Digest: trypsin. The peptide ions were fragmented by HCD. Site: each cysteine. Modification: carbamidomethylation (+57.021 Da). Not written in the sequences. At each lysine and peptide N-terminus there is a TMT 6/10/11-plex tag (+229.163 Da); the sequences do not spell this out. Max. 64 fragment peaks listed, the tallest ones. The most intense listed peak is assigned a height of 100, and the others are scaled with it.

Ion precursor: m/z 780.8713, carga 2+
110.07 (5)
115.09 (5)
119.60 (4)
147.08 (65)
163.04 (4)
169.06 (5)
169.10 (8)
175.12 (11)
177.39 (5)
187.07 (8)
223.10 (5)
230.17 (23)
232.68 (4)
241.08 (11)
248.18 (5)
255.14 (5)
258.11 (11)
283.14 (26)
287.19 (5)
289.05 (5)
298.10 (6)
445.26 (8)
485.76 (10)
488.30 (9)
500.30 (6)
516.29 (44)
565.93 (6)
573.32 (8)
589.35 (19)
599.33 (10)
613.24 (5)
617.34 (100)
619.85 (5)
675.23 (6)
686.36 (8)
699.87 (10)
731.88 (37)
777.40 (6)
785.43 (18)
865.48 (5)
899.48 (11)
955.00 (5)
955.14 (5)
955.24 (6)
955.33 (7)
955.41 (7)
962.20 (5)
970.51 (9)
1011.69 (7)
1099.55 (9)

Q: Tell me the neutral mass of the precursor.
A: Neutral mass: 1559.728 Da; formula: (m/z − 1.00728) × 2.

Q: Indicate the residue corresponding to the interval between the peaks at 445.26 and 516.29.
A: The spacing of 71.03 matches alanine (A), whose residue mass is 71.04.

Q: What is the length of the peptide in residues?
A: The peptide is 14 residues long.

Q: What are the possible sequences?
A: {"GASATPANAEEGEQ": "99%"}

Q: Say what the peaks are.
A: y1+ = 147.08, int EG-H2O = 169.06, int PA = 169.10, int EG = 187.07, intact tag = 230.17, y2-H2O+ = 258.11, int PAN = 283.14, b1+ = 287.19, b3+ = 445.26, a4+ = 488.30, b4+ = 516.29, a5+ = 589.35, b5-H2O+ = 599.33, b5+ = 617.34, b7+ = 785.43, b8+ = 899.48, b9+ = 970.51, b10+ = 1099.55